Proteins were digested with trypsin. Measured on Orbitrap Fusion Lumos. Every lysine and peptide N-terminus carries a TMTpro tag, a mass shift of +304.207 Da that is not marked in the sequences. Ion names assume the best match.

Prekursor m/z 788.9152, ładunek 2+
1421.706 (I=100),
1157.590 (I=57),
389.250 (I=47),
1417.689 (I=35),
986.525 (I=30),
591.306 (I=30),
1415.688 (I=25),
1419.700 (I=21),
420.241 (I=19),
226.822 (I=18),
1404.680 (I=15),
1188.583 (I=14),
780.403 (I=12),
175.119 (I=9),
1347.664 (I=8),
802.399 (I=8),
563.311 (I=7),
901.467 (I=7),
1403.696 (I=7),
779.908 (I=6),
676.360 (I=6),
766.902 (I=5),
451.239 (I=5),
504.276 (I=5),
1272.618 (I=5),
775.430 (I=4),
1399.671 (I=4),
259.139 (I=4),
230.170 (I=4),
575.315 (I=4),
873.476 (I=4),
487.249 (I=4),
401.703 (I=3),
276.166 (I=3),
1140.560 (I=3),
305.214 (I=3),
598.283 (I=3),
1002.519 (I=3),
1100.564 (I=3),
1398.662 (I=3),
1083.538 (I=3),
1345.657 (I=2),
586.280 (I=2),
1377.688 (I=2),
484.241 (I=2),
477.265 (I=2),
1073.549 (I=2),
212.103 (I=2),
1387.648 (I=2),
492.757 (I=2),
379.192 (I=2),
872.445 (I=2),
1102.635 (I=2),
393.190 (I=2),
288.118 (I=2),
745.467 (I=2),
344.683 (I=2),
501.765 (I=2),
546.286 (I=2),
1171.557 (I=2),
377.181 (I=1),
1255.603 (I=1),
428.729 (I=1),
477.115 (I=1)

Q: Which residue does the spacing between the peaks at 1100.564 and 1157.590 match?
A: Here the gap is 57.026, a match for glycine (G) with its residue mass of 57.021.

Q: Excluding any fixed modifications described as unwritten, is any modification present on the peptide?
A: None to report.

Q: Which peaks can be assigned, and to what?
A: 175.119 = y1 +R | 276.166 = y2 +T | 389.250 = y3 +I | 504.276 = y4 +D | 575.315 = y5 +A | 676.360 = y6 +T | 775.430 = y7 +V | 986.525 = y9 +PN | 1100.564 = y10 +N | 1157.590 = y11 +G | 420.241 = b1 +D | 477.265 = b2 +G | 591.306 = b3 +N | 802.399 = b5 +PN | 901.467 = b6 +V | 1002.519 = b7 +T | 1073.549 = b8 +A | 1188.583 = b9 +D | 259.139 = y2-NH3 | 487.249 = y4-NH3 | 872.445 = y8-NH3 | 1083.538 = y10-NH3 | 1140.560 = y11-NH3 | 1171.557 = b9-NH3 | 563.311 = a3 | 873.476 = a6 | 779.908 = prec-H2O^2 | 780.403 = prec-NH3^2 | 212.103 = int NP | 288.118 = int TAD | 598.283 = int PNVTAD | 305.214 = cleaved tag

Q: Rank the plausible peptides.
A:
1. DGNPNVTADITR (firm)

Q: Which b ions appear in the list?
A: b1, b2, b3, b5, b6, b7, b8 and b9.

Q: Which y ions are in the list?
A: y1, y2, y3, y4, y5, y6, y7, y9, y10 and y11.